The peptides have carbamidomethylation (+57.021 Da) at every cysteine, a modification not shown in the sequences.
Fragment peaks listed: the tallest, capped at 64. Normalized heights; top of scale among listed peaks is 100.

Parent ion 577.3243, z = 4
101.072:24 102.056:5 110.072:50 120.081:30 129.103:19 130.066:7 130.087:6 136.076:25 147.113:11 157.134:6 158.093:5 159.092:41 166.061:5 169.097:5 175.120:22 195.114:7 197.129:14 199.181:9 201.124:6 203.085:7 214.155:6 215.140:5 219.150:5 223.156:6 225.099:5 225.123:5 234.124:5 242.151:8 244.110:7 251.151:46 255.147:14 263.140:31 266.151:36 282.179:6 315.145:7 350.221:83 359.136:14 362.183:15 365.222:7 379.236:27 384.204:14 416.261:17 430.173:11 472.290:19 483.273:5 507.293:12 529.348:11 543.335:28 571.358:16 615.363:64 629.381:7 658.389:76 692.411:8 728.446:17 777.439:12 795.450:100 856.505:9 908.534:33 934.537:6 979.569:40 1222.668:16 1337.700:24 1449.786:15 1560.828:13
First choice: LHVPPAIQLDGWALHSVTVPR - almost certain
Formula: C107H168N30O27 | Calculated monoisotopic mass: 2305.2695 Da | Mass error: -0.6 ppm | Share of listed intensity explained: 74% | Bonds covered: 14 of 20 | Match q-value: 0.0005 | Taxon: Trypanosoma brucei | Precursor neutral mass: 2305.268 Da | Residues whose order the peaks leave open: L1-H2, P4-A6, G11-W12, T18-P20
What each peak is:
101.072: imm(Q)
110.072: imm(H)
158.093: y1-NH3+
159.092: imm(W)
169.097: PA internal
175.120: y1+
195.114: PP internal
197.129: VP internal
201.124: VT internal
214.155: IQ-CO internal
223.156: a2+
225.099: HS internal
242.151: IQ internal
244.110: GW internal
251.151: b2+
255.147: y2-NH3+
266.151: PPA internal
315.145: GWA internal
350.221: b3+
359.136: DGW internal
365.222: VPPA internal
379.236: PPAI internal
430.173: DGWA internal
472.290: y4+
507.293: PPAIQ internal
571.358: y5+
615.363: b6+
658.389: y6+
728.446: b7+
777.439: y7-H2O+
795.450: y7+
856.505: b8+
908.534: y8+
979.569: y9+
1222.668: y11+
1337.700: y12+
1560.828: y14-H2O+

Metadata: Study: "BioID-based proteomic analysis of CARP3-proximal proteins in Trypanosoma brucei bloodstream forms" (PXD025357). Sampled organism(s): Trypanosoma brucei. Sample details: material: cells; time: bloodstream form. Protease: trypsin. The measurements were made on Q Exactive. Fragment peaks have been charge-reduced to 1+ wherever their charge could be determined.